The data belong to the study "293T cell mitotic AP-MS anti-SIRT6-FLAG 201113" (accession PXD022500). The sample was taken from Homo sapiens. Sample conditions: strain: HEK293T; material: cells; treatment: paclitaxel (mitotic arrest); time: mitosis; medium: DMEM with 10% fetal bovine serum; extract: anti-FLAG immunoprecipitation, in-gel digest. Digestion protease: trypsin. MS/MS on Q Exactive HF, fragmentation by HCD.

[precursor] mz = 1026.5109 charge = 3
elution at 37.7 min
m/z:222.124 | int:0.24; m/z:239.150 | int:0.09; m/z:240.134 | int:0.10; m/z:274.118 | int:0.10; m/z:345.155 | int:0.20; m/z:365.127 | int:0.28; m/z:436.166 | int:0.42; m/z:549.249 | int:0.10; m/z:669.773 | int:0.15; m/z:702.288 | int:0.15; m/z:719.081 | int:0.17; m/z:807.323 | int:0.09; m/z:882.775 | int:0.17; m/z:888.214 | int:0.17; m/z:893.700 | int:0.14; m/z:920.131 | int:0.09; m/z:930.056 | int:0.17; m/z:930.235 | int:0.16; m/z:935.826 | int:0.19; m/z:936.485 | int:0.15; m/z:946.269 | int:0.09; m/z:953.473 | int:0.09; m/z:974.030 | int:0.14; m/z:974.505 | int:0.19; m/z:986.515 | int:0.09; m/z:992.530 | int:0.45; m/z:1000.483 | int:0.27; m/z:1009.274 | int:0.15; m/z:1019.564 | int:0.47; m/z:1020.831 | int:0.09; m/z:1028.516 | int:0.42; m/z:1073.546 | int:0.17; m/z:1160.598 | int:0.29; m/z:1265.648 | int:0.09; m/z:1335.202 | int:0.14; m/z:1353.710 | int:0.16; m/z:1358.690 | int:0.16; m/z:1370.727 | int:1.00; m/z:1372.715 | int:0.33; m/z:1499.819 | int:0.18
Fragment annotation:
- y8, 986.515
- y9 +S, 1073.546
- y10 +S, 1160.598
- y12 +PL, 1370.727
- b2 +(+57.02)-FC(+57.02), 365.127
- b3 +A, 436.166
- b4 +L, 549.249
- b6 +EE, 807.323
- b10 2+, 669.773
- y12-NH3, 1353.710
- parent-NH3 3+, 1020.831
ID: (+57.02)-FC(+57.02)ALEEKC(+57.02)ENIQKPLSSVQENIQQK
Assignment confidence: possible
Other candidates: none close
Neutral mass: 3076.511 Da